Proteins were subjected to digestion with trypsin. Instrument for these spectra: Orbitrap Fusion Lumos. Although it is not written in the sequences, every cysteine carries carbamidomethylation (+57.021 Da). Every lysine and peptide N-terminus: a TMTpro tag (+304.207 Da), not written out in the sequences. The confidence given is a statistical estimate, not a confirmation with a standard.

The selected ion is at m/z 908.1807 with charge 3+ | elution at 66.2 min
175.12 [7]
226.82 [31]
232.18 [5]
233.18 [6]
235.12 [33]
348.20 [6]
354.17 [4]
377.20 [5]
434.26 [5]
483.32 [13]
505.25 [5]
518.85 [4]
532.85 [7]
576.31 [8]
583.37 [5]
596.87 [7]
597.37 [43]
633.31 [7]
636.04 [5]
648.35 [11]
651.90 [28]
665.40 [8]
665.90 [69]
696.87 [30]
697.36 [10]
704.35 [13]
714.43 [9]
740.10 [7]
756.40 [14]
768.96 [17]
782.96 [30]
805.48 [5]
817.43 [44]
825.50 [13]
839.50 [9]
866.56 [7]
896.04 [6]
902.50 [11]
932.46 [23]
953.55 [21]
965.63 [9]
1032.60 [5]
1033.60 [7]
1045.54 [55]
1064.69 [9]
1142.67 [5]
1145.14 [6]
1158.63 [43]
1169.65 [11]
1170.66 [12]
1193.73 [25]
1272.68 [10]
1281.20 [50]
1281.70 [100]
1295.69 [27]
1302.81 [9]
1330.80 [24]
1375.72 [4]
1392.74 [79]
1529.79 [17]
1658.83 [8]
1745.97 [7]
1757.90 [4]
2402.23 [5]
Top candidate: EKVVEHPHILDIAQQAMR, firm, 99%
Formula: C108[13C]14H202N30[15N]4O33S
Calculated mass: 2721.5245 Da
Explained intensity: 67%
Bond coverage: 16 of 17
Precursor neutral mass: 2721.520 Da
Annotation: y1 (175.12), y3 (377.20), y4 (505.25), y5 (633.31), y6 (704.35), y7 (817.43), y8 (932.46), y9 (1045.54), y10 (1158.63), y11 (1295.69), y11++ (648.35), y12 (1392.74), y12++ (696.87), y13 (1529.79), y14 (1658.83), y15 (1757.90), y17++ (1145.14), b1 (434.26), b2 (866.56), b3 (965.63), b3++ (483.32), b4 (1064.69), b4++ (532.85), b5 (1193.73), b5++ (597.37), b6 (1330.80), b6++ (665.90), b7++ (714.43), b8++ (782.96), b9++ (839.50), b10++ (896.04), b11++ (953.55), y12-NH3 (1375.72), y13-H2O++ (756.40), a6 (1302.81), precursor-NH3+++ (902.50), HP internal (235.12), PHI internal (348.20), PHILD internal (576.31)